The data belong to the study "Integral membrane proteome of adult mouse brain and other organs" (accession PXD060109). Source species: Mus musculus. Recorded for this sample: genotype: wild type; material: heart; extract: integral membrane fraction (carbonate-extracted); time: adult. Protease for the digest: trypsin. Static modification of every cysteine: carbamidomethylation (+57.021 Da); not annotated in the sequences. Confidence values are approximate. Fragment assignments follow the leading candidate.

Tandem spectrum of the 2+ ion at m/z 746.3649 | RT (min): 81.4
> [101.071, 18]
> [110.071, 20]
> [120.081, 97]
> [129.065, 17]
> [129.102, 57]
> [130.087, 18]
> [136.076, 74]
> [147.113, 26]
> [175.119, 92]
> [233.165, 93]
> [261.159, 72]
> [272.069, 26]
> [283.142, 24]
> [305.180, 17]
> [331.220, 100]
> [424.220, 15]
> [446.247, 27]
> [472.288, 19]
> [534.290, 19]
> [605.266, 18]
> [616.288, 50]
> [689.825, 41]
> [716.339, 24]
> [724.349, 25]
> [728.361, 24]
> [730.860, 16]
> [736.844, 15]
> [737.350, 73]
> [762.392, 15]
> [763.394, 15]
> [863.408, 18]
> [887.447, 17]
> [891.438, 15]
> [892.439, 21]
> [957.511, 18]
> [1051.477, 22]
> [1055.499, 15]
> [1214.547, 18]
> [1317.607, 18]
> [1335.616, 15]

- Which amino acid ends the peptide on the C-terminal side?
  R, arginine.

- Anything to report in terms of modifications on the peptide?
  No reportable modification.

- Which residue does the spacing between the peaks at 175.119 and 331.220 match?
  Spacing 156.101 -> arginine (R), residue mass 156.101.

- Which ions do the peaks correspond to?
  y2	331.220
immonium F	120.081
a2	233.165
y1	175.119
immonium Y	136.076
b2	261.159
y10++	616.288
y11++	689.825
y3	446.247
y9-NH3	1051.477
y10-NH3	1214.547
b11	1317.607
y7-NH3	863.408
b3	424.220

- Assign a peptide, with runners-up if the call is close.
  LFYSTFATDDRR
Est. probability: 99%

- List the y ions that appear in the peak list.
  y1, y2, y3, y10 and y11.

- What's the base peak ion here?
  Peak at m/z 331.220, assigned y2: the last 2 residues (RR), charge 1+.

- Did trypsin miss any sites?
  Yes, 1; the enzyme did not cut after R11.

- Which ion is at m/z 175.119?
  The peak at m/z 175.119 comes from y1, that is, the last residue (R), charge 1+.